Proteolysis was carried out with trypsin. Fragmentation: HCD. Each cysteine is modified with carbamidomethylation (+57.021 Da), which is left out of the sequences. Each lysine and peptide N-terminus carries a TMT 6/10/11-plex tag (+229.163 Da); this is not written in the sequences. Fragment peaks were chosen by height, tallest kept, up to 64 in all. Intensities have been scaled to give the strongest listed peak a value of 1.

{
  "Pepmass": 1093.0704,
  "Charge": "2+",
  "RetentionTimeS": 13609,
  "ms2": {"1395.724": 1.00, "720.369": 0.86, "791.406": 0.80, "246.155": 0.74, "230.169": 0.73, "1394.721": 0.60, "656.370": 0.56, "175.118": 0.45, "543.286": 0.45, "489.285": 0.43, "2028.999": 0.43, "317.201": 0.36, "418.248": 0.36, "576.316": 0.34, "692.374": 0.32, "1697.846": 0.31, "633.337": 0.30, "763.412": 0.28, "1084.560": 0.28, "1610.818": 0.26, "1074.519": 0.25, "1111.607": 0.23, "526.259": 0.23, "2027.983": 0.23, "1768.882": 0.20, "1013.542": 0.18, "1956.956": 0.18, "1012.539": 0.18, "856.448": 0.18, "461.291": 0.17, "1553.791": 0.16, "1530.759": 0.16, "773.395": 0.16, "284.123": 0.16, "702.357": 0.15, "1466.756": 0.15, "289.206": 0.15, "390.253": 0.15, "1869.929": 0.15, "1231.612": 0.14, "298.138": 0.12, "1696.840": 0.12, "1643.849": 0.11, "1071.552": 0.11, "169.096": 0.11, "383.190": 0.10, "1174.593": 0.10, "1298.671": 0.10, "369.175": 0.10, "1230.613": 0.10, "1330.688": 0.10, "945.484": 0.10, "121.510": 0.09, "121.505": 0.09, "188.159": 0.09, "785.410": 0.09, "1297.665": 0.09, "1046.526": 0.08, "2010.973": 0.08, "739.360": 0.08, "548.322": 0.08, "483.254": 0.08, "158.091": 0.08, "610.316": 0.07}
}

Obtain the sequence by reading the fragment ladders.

Given a precursor m/z of 1093.0704 and a charge of 2+, the neutral mass equals 2184.126 Da.

y ladder as read from the C-terminus, with water plus a proton (19.018) as the base:
y1 175.118: +156.100 = R
y2 246.155: +71.037 = A
y? 543.286: +297.131 = a gap, left open
y? 656.370: +113.084 = L/I
y? 785.410: +129.040 = E
y? 856.448: +71.038 = A
y? 1012.539: +156.091 = possibly R, or G + V (order not shown)
y? 1111.607: +99.068 = V
y? 1297.665: +186.058 = possibly A + D, or E + G (order not shown)
y? 1394.721: +97.056 = P
y? 1696.840: +302.119 = a gap, left open
From the final y ion to the whole peptide (MH+): 488.29 = a gap, left open

The b-ion series, read from the N-terminus, with a start of 1.007 (one proton):
b1 317.201: +316.194 = S with the terminal +229.16
b2 418.248: +101.047 = T
b3 489.285: +71.037 = A
b4 576.316: +87.031 = S
b5 633.337: +57.021 = G
b6 720.369: +87.032 = S
b7 791.406: +71.037 = A
b9 945.484: +154.078 = possibly G + P (order not shown)
b10 1074.519: +129.035 = E
b? 1230.613: +156.094 = possibly R, or G + V (order not shown)

The complement of y 1297.665 lies 57.01 from b 945.484: G
The complement of y 1012.539 lies 57.01 from b 1230.613: G
The complement of y 856.448 lies 99.08 from b 1230.613: V

So far the sequence reads STASGSAPGEVGVAEL<297.131>AR, with masses in place of the unread parts. Mass does not tell L from I, so L stands for either.

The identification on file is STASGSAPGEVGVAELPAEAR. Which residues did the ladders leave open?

297.131 Da is PAE, whose residues add up to 297.132.
Calculated mass 2184.123 Da; observed 2184.126 Da.

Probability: 99%
Annotated peaks:
- y(1)-NH3, 158.091
- internal AP, 169.096
- y(1), 175.118
- tag ion, 230.169
- y(2), 246.155
- internal PGE, 284.123
- a(1), 289.206
- internal PAE, 298.138
- b(1), 317.201
- internal PAEA, 369.175
- internal PGEV, 383.190
- a(2), 390.253
- b(2), 418.248
- a(3), 461.291
- b(3), 489.285
- y(5)-NH3, 526.259
- y(5), 543.286
- a(4), 548.322
- b(4), 576.316
- b(5), 633.337
- y(6), 656.370
- a(6), 692.374
- b(6)-H2O, 702.357
- b(6), 720.369
- a(7), 763.412
- b(7)-H2O, 773.395
- y(7), 785.410
- b(7), 791.406
- y(8), 856.448
- b(9), 945.484
- y(10), 1012.539
- y(10) isotope, 1013.542
- a(10), 1046.526
- b(10), 1074.519
- y(11), 1111.607
- b(12), 1230.613
- b(12) isotope, 1231.612
- y(13), 1297.665
- y(13) isotope, 1298.671
- y(14), 1394.721
- y(14) isotope, 1395.724
- y(18), 1696.840